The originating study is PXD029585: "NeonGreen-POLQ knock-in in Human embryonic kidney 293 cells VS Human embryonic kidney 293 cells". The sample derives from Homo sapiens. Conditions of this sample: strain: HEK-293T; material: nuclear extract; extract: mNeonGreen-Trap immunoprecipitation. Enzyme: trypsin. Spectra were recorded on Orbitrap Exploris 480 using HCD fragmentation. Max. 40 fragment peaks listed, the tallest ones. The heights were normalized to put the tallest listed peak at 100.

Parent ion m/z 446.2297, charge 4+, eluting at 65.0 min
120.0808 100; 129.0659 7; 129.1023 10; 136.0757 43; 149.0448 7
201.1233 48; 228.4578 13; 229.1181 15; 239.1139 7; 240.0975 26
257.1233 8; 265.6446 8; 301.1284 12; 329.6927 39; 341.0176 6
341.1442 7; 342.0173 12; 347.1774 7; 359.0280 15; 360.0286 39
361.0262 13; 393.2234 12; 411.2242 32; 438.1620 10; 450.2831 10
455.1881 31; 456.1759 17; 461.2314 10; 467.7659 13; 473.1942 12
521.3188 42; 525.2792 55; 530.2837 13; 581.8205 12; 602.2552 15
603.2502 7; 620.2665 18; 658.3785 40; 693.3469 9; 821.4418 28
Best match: QQTDFLDIYHAFRK
Estimated probability: 99%
Alternatives: nothing close
PTMs: none
Chemical formula: C82H120N22O23
Monoisotopic mass: 1780.8897 Da
Precursor error: +0.0 ppm
Matched intensity: 77%
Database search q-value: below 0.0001
Protein match: LETM1 domain-containing protein 1 (LETMD1, Q6P1Q0)
Location: 175-188
Assignments: 120.0808 immonium F | 525.2792 y8++ | 201.1233 internal-LD-CO | 136.0757 immonium Y | 521.3188 y4 | 658.3785 y5 | 329.6927 y5++ | 411.2242 y6++ | 455.1881 b4-H2O | 821.4418 y6 | 240.0975 b2-NH3 | 620.2665 b5 | 456.1759 b4-NH3 | 229.1181 internal-LD | 602.2552 b5-H2O | 467.7659 y7++ | 301.1284 internal-YH | 473.1942 b4 | 581.8205 y9++ | 129.1023 y1-H2O | 450.2831 y3 | 257.1233 b2 | 239.1139 b2-H2O | 341.1442 b3-NH3